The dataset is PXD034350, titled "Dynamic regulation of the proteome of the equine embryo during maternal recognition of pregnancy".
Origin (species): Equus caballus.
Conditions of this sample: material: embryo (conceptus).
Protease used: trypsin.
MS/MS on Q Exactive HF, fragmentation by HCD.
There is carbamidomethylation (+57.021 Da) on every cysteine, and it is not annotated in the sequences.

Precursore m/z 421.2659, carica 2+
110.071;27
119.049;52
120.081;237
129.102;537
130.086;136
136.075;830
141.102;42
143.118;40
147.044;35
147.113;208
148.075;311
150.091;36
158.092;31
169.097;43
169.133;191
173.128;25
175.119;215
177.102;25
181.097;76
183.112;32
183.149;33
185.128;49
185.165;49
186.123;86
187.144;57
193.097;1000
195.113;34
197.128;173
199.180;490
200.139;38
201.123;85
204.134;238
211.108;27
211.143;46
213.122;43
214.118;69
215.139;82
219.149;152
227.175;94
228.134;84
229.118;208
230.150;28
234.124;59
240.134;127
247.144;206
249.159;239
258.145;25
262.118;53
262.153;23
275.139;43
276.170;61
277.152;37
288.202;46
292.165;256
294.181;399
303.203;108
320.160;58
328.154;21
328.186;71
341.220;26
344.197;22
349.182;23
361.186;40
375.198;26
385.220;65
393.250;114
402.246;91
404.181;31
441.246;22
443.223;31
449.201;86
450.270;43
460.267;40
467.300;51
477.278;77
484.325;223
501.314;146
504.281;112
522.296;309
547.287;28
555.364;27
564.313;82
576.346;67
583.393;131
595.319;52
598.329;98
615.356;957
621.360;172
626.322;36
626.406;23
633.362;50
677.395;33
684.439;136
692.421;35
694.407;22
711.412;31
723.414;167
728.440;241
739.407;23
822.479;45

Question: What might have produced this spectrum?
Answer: LLNVNIR - confident, 98%

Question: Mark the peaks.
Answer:
  615.356 y5
  199.180 a2
  728.440 y6
  175.119 y1
  501.314 y4
  598.329 y5-NH3
  227.175 b2
  402.246 y3
  385.220 y3-NH3
  288.202 y2
  158.092 y1-NH3
  711.412 y6-NH3
  341.220 b3
  441.246 internal-LNVN

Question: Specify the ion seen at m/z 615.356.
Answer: m/z 615.356, ion y5, the last 5 residues (NVNIR), charge 1+.